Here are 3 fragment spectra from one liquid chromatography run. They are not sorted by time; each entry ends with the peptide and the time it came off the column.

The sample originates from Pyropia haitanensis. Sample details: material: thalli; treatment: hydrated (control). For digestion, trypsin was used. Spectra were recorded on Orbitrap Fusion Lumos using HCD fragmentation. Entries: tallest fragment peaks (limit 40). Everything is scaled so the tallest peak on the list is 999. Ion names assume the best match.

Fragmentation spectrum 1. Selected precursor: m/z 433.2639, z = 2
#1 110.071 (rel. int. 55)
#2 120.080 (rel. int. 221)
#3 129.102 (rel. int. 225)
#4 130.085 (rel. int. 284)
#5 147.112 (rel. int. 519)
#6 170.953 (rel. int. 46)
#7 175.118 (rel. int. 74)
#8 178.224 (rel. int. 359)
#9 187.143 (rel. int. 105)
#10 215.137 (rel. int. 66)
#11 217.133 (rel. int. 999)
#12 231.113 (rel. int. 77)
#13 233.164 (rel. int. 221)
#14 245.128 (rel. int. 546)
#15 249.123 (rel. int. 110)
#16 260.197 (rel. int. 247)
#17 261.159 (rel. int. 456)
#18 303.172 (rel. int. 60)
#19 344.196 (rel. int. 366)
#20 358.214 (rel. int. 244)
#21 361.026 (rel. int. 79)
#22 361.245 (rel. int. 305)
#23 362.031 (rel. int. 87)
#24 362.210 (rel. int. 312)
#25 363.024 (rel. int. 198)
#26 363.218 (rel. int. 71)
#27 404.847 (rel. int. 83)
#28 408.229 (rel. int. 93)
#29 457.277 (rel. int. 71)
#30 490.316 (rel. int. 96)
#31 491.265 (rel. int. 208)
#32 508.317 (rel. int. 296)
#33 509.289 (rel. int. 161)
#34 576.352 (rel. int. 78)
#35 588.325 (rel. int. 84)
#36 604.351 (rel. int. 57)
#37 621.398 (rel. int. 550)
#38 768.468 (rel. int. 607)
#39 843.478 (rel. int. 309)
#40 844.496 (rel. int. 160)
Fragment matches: y1 +K 147.112, y2 +I 260.197, y3 +T 361.245, y4 +F 508.317, y5 +L 621.398, y6 +F 768.468, b2 +PF 245.128, b3 +L 358.214, y1-H2O 129.102, y1-NH3 130.085, b5-H2O 588.325, a2 217.133, int TI-CO 187.143, int TI 215.137, int FT-H2O 231.113, int FL-CO 233.164, int FT 249.123, int FL 261.159, int LFT-H2O 344.196, int LFT 362.210, int FLF 408.229, F immonium 120.080
Top hit: PFLFTIK
Probability correct: 99%
Elution time: 54.3 minutes

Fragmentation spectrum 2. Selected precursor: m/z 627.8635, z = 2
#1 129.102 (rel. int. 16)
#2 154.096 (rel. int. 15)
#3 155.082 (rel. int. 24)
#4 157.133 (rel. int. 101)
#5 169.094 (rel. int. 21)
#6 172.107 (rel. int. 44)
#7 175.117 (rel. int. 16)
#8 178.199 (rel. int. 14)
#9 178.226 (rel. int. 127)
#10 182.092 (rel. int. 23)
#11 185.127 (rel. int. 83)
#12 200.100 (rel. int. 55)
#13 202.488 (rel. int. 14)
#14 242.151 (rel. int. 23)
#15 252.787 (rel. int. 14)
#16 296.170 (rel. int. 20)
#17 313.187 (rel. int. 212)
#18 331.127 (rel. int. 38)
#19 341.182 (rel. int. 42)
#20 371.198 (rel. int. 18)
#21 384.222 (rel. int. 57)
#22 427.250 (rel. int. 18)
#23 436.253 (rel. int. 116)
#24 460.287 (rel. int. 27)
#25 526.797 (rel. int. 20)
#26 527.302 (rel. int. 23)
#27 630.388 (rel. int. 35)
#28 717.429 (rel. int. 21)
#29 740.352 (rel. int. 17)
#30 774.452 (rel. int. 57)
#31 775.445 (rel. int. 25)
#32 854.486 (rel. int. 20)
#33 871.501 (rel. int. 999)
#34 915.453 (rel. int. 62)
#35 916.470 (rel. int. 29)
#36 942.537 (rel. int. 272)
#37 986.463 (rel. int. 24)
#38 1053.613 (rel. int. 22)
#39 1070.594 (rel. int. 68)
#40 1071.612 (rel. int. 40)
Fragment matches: y1 +R 175.117, y4 +TAI 460.287, y6 +AV 630.388, y7 +S 717.429, y8 +G 774.452, y9 +P 871.501, y9^2+ 436.253, y10 +A 942.537, y11 +Q 1070.594, b2 +AL 185.127, b3 +Q 313.187, b4 +A 384.222, y9-NH3 854.486, y9-H2O^2+ 427.250, y11-H2O^2+ 526.797, a2 157.133, int PG 155.082, int LQ 242.151, y11-H2O^2+ iso1 527.302
Top hit: ALQAPGSAVTAIR
Probability correct: 99%
Elution time: 27.3 minutes

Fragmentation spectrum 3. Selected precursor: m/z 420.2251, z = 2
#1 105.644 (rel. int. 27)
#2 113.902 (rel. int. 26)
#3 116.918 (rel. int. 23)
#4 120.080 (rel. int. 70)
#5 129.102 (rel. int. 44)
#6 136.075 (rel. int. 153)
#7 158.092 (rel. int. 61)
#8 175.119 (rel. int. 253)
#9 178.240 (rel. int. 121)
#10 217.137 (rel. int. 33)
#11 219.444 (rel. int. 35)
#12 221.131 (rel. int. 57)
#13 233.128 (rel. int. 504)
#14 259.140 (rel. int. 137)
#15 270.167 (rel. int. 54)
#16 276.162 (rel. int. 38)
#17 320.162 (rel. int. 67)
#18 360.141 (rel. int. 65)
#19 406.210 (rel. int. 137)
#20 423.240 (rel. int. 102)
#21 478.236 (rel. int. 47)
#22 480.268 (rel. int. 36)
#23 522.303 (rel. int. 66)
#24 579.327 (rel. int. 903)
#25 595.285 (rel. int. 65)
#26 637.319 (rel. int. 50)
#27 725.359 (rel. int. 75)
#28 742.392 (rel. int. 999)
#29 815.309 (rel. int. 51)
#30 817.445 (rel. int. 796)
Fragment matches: y1 +R 175.119, y2 +T 276.162, y3 +F 423.240, y4 +V 522.303, y5 +G 579.327, y6 +Y 742.392, y1-NH3 158.092, y2-NH3 259.140, y3-NH3 406.210, y6-NH3 725.359, a2 233.128, int YGV 320.162, F immonium 120.080, Y immonium 136.075
Top hit: PYGVFTR
Probability correct: 99%
Elution time: 29.5 minutes